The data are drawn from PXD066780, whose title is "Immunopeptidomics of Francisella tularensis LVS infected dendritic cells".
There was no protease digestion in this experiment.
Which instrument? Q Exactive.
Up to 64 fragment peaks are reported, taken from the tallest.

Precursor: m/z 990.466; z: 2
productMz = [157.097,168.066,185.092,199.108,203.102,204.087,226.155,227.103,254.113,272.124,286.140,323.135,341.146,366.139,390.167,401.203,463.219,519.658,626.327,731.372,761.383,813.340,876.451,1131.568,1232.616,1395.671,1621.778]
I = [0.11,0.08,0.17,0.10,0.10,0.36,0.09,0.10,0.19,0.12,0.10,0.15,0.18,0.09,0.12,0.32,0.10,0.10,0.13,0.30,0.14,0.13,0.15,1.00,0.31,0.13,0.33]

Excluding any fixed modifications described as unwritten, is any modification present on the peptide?
No, none.

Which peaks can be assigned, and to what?
- y2 +SP, 203.102
- y4 +PT, 401.203
- y8, 876.451
- y11 +PAS, 1131.568
- y12 +T, 1232.616
- y13 +Y, 1395.671
- y15 +PE, 1621.778
- b2 +SP, 185.092
- b3 +S, 272.124
- y3-H2O, 286.140
- y7-H2O, 761.383
- b3-H2O, 254.113
- b4-H2O, 341.146
- a2, 157.097
- internal TP, 199.108
- internal PK, 226.155
- internal PE, 227.103
- internal PEY, 390.167

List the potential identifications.
1. SPSSPEYTPASPKYSPTSP [secure]

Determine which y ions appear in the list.
y2, y4, y8, y11, y12, y13 and y15.

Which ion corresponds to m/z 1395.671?
That's y13 at m/z 1395.671, in other words the last 13 residues (YTPASPKYSPTSP), charge 1+.

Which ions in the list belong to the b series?
b2 and b3.